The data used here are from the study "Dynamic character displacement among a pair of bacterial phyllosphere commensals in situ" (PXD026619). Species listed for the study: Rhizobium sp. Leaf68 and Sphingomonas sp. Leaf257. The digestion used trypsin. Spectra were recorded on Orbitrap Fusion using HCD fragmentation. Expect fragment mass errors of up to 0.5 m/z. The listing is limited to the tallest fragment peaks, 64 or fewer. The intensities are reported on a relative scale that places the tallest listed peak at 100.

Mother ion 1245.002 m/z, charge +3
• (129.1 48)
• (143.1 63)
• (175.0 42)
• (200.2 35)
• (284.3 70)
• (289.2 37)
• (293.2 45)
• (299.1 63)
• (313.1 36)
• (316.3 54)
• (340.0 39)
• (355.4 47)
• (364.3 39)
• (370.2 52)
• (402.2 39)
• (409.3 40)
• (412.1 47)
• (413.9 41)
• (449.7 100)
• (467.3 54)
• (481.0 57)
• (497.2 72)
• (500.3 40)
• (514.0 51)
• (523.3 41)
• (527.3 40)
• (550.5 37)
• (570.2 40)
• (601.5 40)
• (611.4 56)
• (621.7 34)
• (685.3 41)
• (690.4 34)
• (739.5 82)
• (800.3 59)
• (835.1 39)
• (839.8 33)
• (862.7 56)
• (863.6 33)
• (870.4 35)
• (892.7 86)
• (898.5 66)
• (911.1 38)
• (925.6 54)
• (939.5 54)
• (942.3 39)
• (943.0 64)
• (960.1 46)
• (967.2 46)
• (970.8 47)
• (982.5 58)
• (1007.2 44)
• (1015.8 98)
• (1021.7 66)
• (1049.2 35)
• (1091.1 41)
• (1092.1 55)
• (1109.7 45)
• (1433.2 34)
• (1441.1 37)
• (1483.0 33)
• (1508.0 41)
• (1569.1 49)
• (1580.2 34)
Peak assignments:
284.3	b3
898.5	y8
143.1	a2
611.4	b6
1092.1	y21^2+
925.6	b10
412.1	b4
175.0	y1
402.2	y3
289.2	y2
Assignment: VAIQQAGDAAQSIGQLAATTNGILAEDVKPTIANLNR, 90%
PTMs: none; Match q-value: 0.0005; Protein: MCE family protein (N4G62_02730, A0ABU5LM06); Observed mass: 3731.984 Da